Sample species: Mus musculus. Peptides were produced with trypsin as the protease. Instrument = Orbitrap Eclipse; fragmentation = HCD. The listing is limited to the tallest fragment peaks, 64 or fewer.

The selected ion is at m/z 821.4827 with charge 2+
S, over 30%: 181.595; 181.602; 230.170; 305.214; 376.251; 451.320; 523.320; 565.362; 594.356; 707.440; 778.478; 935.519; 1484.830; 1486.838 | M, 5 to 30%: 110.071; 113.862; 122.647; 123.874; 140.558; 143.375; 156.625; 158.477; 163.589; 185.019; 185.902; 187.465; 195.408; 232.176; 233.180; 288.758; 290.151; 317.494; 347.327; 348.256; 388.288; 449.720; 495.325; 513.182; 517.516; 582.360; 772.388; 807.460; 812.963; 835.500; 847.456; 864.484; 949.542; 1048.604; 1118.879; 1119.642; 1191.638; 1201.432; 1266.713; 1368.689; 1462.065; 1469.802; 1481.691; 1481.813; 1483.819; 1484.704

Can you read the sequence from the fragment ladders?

Precursor m/z 821.4827 at 2+ works out to 1640.951 Da neutral mass.

The y series goes from the C-terminus, and its starting value is water plus a proton (19.018):
y1 451.320: +432.302 = K(+304.21)
y2 565.362: +114.042 = N
y4 807.460: +242.098 = a gap consistent with N + Q
y5 864.484: +57.024 = G
y6 935.519: +71.035 = A
y7 1048.604: +113.085 = L/I
y8 1119.642: +71.038 = A
y9 1266.713: +147.071 = F
From the final y ion to the whole peptide (MH+): 375.25 = A with the terminal +304.21

b series read N-terminus first; origin at a proton (1.007):
b1 376.251: +375.244 = A with the terminal +304.21
b2 523.320: +147.069 = F
b3 594.356: +71.036 = A
b4 707.440: +113.084 = L/I
b5 778.478: +71.038 = A
b6 835.500: +57.022 = G
b7 949.542: +114.042 = N
b9 1191.638: +242.096 = a gap consistent with N + Q
Spacing between the final b ion and MH+ minus water: 432.31 = K(+304.21)

Across the two ladders, b 949.542 to the complement of y 565.362: 128.06 = Q

[TMTpro]-AFALAGNQNK[TMTpro] is the matched peptide, and its calculated mass is 1640.950 Da. The mass differences alone cannot distinguish L from I.

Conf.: 0.99
Fragment annotation: b1 = 376.251 | b3 = 594.356 | b4 = 707.440 | y1 = 451.320 | tag ion = 305.214 | b2 = 523.320 | y6 = 935.519 | b5 = 778.478 | y2 = 565.362 | y5 = 864.484 | p-NH3++ = 812.963 | b7 = 949.542 | y7 = 1048.604 | y8 = 1119.642 | b6 = 835.500 | a2 = 495.325 | a1 = 348.256 | y5-NH3 = 847.456 | y9 = 1266.713 | b9 = 1191.638 | y4 = 807.460